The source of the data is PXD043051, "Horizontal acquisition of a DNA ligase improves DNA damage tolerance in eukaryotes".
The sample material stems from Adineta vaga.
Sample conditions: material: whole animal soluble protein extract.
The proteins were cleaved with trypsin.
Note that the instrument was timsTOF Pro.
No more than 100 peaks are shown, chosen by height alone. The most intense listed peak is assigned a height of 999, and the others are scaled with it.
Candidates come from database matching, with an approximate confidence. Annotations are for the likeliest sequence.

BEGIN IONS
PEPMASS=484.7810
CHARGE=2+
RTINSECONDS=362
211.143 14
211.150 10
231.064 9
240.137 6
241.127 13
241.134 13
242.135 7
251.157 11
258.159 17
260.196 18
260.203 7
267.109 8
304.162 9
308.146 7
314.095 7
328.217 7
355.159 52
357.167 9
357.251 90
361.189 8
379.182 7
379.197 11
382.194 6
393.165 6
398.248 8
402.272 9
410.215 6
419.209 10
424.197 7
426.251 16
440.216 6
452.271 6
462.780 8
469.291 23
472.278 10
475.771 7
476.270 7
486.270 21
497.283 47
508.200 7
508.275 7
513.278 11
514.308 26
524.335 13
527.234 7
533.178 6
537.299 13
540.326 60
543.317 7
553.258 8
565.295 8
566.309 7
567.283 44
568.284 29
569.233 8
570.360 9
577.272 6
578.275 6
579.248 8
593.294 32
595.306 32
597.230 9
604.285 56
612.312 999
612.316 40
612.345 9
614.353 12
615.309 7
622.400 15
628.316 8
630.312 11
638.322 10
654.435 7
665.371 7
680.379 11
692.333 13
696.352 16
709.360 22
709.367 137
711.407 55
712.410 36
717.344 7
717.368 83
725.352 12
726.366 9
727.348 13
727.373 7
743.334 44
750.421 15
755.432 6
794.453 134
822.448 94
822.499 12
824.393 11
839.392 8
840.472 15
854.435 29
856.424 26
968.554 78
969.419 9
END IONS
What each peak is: 211.143 [internal PI], 240.137 [b5-H2O++], 241.127 [b2-NH3], 258.159 [b2], 260.196 [y2], 357.251 [y3], 426.251 [b4], 469.291 [a5], 472.278 [y4], 475.771 [p-H2O++], 476.270 [p-NH3++], 497.283 [b5], 543.317 [y5], 612.312 [b6], 614.353 [y6], 692.333 [b7-NH3], 709.360 [b7], 711.407 [y7], 712.410 [y7 M+1], 794.453 [a8], 822.448 [b8], 968.554 [p]
Plausible peptides:
* TRPAADPIK | 0.99
PTMs: none; Elemental formula: C42H73N13O13; Bonds covered: 7 of 8; Neutral mass: 967.547 Da